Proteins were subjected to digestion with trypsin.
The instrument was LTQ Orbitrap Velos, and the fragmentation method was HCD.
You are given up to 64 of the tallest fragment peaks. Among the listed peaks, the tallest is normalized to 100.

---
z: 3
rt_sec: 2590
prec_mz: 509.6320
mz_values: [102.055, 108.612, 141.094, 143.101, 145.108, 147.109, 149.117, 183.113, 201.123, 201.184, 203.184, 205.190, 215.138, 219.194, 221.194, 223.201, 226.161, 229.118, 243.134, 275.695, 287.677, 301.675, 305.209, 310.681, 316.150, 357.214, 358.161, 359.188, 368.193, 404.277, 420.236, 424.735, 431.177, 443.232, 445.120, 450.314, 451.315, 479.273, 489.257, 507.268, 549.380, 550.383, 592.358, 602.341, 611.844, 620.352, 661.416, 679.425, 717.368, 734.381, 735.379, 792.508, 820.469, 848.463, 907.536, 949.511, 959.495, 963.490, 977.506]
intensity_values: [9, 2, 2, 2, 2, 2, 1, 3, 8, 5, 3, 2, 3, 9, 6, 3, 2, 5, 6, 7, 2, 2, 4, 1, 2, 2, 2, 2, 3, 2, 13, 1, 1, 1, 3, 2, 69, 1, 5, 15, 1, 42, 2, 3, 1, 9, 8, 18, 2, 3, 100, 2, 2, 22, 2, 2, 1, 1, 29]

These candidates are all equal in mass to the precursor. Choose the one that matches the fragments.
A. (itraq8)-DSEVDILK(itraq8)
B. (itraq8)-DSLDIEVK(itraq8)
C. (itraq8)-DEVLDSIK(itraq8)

B fits best.

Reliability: very strong, 99%
Interpreted peaks: 102.055 Imm-E; 183.113 int SL-18; 201.123 int SL; 215.138 int IE-28; 226.161 y1^2+; 229.118 int LD; 243.134 int IE; 275.695 y2^2+; 305.209 tag ion; 316.150 int SLD; 358.161 int DIE; 420.236 b1; 451.315 y1; 479.273 a2; 489.257 b2-18; 507.268 b2; 550.383 y2; 592.358 a3; 602.341 b3-18; 620.352 b3; 661.416 y3-18; 679.425 y3; 717.368 b4-18; 735.379 b4; 792.508 y4; 820.469 a5; 848.463 b5; 907.536 y5; 949.511 a6; 959.495 b6-18; 977.506 b6